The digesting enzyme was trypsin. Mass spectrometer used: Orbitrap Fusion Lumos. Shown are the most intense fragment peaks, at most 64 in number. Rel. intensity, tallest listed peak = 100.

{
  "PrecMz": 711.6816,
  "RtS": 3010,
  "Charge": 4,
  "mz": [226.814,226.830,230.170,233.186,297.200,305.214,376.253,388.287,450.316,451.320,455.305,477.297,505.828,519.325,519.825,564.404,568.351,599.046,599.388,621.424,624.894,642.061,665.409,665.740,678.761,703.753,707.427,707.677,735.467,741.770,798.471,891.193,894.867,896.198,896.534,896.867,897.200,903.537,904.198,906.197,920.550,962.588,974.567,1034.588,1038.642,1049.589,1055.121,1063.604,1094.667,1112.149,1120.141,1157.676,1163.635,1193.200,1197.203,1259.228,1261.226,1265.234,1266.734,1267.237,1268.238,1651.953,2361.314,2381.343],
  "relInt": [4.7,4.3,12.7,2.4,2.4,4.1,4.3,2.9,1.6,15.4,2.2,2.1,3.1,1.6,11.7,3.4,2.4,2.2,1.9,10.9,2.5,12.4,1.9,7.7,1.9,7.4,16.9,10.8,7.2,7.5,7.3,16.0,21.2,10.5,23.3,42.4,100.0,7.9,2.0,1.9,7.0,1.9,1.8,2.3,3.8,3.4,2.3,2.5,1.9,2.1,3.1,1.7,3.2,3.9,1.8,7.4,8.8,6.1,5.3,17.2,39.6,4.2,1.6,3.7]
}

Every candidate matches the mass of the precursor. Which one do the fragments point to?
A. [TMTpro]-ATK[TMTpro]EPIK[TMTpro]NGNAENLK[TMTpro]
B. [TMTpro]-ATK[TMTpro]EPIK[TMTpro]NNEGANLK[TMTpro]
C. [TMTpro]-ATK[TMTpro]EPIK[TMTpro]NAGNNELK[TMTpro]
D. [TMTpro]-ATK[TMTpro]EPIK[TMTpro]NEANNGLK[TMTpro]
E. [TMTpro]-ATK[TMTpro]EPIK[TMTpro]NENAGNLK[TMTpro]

Choice D, [TMTpro]-ATK[TMTpro]EPIK[TMTpro]NEANNGLK[TMTpro].

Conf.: secure, 99%
Annotation: 451.320 is y1 | 564.404 is y2 | 621.424 is y3 | 735.467 is y4 | 920.550 is y6 | 1049.589 is y7 | 1163.635 is y8 | 798.471 is y9++ | 903.537 is y11++ | 376.253 is b1 | 477.297 is b2 | 455.305 is b3++ | 1038.642 is b4 | 519.825 is b4++ | 568.351 is b5++ | 624.894 is b6++ | 599.046 is b8+++ | 962.588 is b9++ | 642.061 is b9+++ | 665.740 is b10+++ | 1055.121 is b11++ | 703.753 is b11+++ | 1112.149 is b12++ | 741.770 is b12+++ | 1197.203 is b14++ | 707.427 is p-NH3++++ | 305.214 is tag ion | 707.677 is p-NH3++++ isotope